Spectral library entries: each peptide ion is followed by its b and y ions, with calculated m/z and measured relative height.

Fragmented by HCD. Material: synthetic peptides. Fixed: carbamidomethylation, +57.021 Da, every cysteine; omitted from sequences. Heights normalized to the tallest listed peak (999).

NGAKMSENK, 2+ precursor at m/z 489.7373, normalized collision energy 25
147.113 = 582 y1 / 172.072 = 190 b2 / 243.109 = 235 b3 / 261.156 = 999 y2 / 404.205 = 136 y7++ / 432.716 = 425 y8++ / 477.230 = 134 y4 / 502.244 = 91 b5 / 608.271 = 460 y5 / 718.319 = 586 b7 /
736.366 = 287 y6 / 807.403 = 131 y7 / 832.362 = 247 b8

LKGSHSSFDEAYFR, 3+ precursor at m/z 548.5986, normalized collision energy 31
175.119 = 296 y1 / 242.186 = 179 b2 / 243.129 = 50 y3++ / 262.153 = 158 b5++ / 278.648 = 29 y4++ / 299.208 = 10 b3 / 305.669 = 157 b6++ / 322.187 = 369 y2 / 343.169 = 34 y5++ / 349.185 = 127 b7++ /
386.240 = 10 b4 / 422.719 = 66 b8++ / 474.217 = 52 y7++ / 480.233 = 351 b9++ / 485.251 = 763 y3 / 517.733 = 10 y8++ / 523.299 = 174 b5 / 544.754 = 180 b10++ / 556.288 = 999 y4 / 561.249 = 14 y9++ /
580.273 = 86 b11++ / 610.331 = 46 b6 / 629.778 = 349 y10++ / 661.804 = 12 b12++ / 673.294 = 66 y11++ / 685.330 = 724 y5 / 697.363 = 73 b7 / 701.805 = 932 y12++ / 765.852 = 814 y13++ / 800.357 = 655 y6 /
844.431 = 37 b8 / 947.426 = 317 y7 / 959.458 = 76 b9 / 1034.458 = 322 y8 / 1088.501 = 36 b10 / 1121.490 = 366 y9 / 1159.538 = 25 b11 / 1258.549 = 14 y10 / 1345.581 = 7 y11 / 1402.602 = 8 y12

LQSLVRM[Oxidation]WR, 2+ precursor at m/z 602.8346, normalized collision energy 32
175.119 = 999 y1 / 242.150 = 966 b2 / 329.182 = 298 b3 / 361.198 = 164 y2 / 442.266 = 58 b4 / 482.263 = 77 y7++ / 508.234 = 72 y3 / 541.334 = 74 b5 / 546.293 = 79 y8++ / 697.436 = 176 b6 /
1030.550 = 64 b8

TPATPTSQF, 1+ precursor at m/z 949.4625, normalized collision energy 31
199.108 = 188 b2 / 270.145 = 224 b3 / 294.145 = 90 y2 / 371.193 = 274 b4 / 381.177 = 104 y3 / 579.277 = 999 y5 / 680.325 = 129 y6 / 848.415 = 65 y8

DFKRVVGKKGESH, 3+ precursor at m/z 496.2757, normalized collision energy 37
156.077 = 999 y1 / 243.109 = 83 y2 / 263.103 = 17 b2 / 429.173 = 68 y4 / 465.780 = 18 b8++ / 548.815 = 19 y10++ / 557.268 = 79 y5 / 612.862 = 37 y11++ / 745.436 = 20 b6 / 802.457 = 21 b7

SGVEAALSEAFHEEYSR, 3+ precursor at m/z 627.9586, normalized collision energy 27
145.061 = 34 b2 / 175.119 = 33 y1 / 244.129 = 195 b3 / 373.172 = 96 b4 / 410.683 = 32 y6++ / 425.214 = 33 y3 / 444.209 = 83 b5 / 484.217 = 21 y7++ / 515.246 = 65 b6 / 519.736 = 60 y8++ /
554.257 = 31 y4 / 584.257 = 107 y9++ / 600.288 = 22 b12++ / 627.773 = 493 y10++ / 683.299 = 110 y5 / 684.315 = 525 y11++ / 715.362 = 28 b8 / 719.833 = 741 y12++ / 755.352 = 862 y13++ / 810.862 = 235 b15++ /
819.873 = 999 y14++ / 820.358 = 639 y6 / 869.408 = 99 y15++ / 897.918 = 22 y16++ / 967.427 = 108 y7 / 1038.464 = 72 y8 / 1167.506 = 31 y9 / 1254.539 = 110 y10

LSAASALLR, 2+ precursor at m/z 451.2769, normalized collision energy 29
175.119 = 101 y1 / 201.123 = 417 b2 / 272.160 = 95 b3 / 288.203 = 47 y2 / 315.700 = 13 y6++ / 343.198 = 49 b4 / 394.735 = 25 y8++ / 401.287 = 98 y3 / 430.230 = 13 b5 / 472.324 = 151 y4 /
559.356 = 618 y5 / 630.393 = 550 y6 / 701.430 = 999 y7 / 788.462 = 774 y8

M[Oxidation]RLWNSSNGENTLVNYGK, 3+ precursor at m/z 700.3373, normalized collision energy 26
147.113 = 296 y1 / 204.134 = 667 y2 / 359.179 = 85 b5++ / 367.198 = 393 y3 / 402.695 = 297 b6++ / 417.228 = 212 b3 / 481.241 = 949 y4 / 531.743 = 400 b9++ / 580.309 = 999 y5 / 596.264 = 155 b10++ /
603.307 = 415 b4 / 693.393 = 985 y6 / 703.810 = 614 b12++ / 717.350 = 567 b5 / 794.441 = 567 y7 / 804.382 = 380 b6 / 891.414 = 553 b7 / 1005.457 = 310 b8 / 1094.548 = 423 y10 / 1191.521 = 314 b10 /
1208.591 = 309 y11